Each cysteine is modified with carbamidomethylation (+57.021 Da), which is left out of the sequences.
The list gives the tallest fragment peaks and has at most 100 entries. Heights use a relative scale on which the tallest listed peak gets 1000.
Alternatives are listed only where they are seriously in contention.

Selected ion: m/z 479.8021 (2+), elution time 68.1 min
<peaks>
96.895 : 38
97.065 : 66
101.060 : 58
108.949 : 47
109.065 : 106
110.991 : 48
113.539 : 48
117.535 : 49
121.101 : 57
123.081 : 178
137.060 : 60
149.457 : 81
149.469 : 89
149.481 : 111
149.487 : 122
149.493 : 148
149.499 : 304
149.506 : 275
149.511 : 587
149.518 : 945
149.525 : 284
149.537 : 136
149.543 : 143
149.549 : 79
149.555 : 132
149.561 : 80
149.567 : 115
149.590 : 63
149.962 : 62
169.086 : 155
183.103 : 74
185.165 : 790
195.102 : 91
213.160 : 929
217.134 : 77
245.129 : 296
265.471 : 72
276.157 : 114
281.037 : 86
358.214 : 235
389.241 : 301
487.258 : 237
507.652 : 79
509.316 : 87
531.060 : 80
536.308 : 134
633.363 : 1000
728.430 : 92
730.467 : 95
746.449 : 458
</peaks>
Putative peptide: VLIPFIEK (secure)
Mods: none; Chemical formula: C48H79N9O11; Calculated monoisotopic mass: 957.5899 Da; Error: -0.3 ppm; Share of listed intensity explained: 43%; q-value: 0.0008; Source protein: Uncharacterized protein (PBANKA_0518300, A0A509AJ20); Observed mass: 957.590 Da
Interpreted peaks: [(633.363, "y5"), (213.160, "b2"), (185.165, "a2"), (746.449, "y6"), (389.241, "y3"), (487.258, "int(PFIE)"), (358.214, "int(IPF)"), (536.308, "y4"), (276.157, "y2"), (728.430, "y6-18")]

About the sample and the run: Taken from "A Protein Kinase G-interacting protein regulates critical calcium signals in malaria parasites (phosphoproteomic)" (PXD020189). Species: Plasmodium berghei ANKA. Cleavage enzyme: trypsin. The mass spectrometer was Orbitrap Fusion Lumos.